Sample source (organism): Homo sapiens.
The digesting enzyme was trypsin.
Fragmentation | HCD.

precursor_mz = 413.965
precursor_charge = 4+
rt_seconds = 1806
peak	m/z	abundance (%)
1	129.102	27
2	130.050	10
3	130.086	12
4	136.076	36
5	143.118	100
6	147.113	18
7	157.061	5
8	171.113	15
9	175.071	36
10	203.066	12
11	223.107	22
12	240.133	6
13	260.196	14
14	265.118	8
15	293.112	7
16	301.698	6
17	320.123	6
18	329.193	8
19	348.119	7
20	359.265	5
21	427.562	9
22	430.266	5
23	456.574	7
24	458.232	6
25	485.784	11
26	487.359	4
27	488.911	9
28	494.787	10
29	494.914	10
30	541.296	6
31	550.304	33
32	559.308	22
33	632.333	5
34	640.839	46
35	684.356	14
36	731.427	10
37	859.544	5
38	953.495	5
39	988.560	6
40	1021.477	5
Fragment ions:
  147.11 y1
  260.20 y2
  359.27 y3
  487.36 y4
  301.70 y5²⁺
  731.43 y6
  430.27 y7²⁺
  988.56 y8
  494.79 y8²⁺
  559.31 y9²⁺
  640.84 y10²⁺
  427.56 y10³⁺
  684.36 y11²⁺
  456.57 y11³⁺
  494.91 y12³⁺
  171.11 b2
  129.10 y1-H2O
  130.09 y1-NH3
  485.78 y8-H2O²⁺
  550.30 y9-H2O²⁺
  143.12 a2
  175.07 internal-DS-CO
  203.07 internal-DS
  265.12 internal-YE-CO
  293.11 internal-YE
  136.08 Y immonium
Proposed peptides:
#1 GLDSYEEKEDKVIK (confidence 99%)
Chemical formula: C72H117N17O27; Protein's organism: Homo sapiens; Stretches of unproven order: G1-L2